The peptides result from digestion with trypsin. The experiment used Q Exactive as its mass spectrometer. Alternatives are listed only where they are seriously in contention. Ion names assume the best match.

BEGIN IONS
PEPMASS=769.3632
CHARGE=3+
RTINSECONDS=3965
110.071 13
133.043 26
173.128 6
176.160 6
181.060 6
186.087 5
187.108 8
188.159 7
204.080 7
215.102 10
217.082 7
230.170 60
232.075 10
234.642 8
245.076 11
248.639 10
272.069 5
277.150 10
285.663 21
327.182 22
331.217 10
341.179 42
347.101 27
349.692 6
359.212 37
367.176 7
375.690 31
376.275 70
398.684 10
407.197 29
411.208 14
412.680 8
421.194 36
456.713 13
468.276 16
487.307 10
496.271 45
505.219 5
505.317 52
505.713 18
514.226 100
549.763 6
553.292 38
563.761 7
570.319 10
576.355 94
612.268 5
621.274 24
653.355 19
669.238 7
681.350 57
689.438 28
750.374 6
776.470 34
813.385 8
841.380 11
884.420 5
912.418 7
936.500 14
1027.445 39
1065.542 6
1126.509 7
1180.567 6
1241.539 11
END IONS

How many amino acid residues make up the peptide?
It has 16 residues.

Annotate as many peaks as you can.
m/z 110.071: imm. H
m/z 133.043: imm. C(cam)
m/z 186.087: int. GQ
m/z 187.108: int. DV-CO
m/z 204.080: int. C[+57.0215]A-CO
m/z 215.102: int. DV
m/z 217.082: int. DE-CO
m/z 230.170: cleaved tag
m/z 232.075: int. C[+57.0215]A
m/z 245.076: int. DE
m/z 248.639: b2 2+
m/z 277.150: b3 2+
m/z 331.217: a1
m/z 341.179: b4 2+
m/z 347.101: int. C[+57.0215]AD
m/z 359.212: b1
m/z 376.275: y1
m/z 412.680: b5-NH3 2+
m/z 421.194: b5 2+
m/z 456.713: b6 2+
m/z 468.276: a2
m/z 487.307: y2-H2O
m/z 496.271: b2
m/z 505.219: b7-H2O 2+
m/z 505.317: y2
m/z 505.713: b7-NH3 2+
m/z 514.226: b7 2+
m/z 553.292: b3
m/z 563.761: b8 2+
m/z 576.355: y3
m/z 612.268: b9-H2O 2+
m/z 621.274: b9 2+
m/z 653.355: a4
m/z 681.350: b4
m/z 689.438: y4
m/z 776.470: y5
m/z 813.385: a5
m/z 841.380: b5
m/z 884.420: a6
m/z 912.418: b6
m/z 936.500: y6
m/z 1027.445: b7
m/z 1065.542: y7
m/z 1126.509: b8
m/z 1180.567: y8
m/z 1241.539: b9

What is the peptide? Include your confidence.
[+229.1629]-EHGQC[+57.0215]ADVDEC[+57.0215]SLAEK[+229.1629]
Confidence in the match: 99%
Could also be: none found

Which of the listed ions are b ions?
b1, b2, b3, b4, b5, b6, b7, b8 and b9.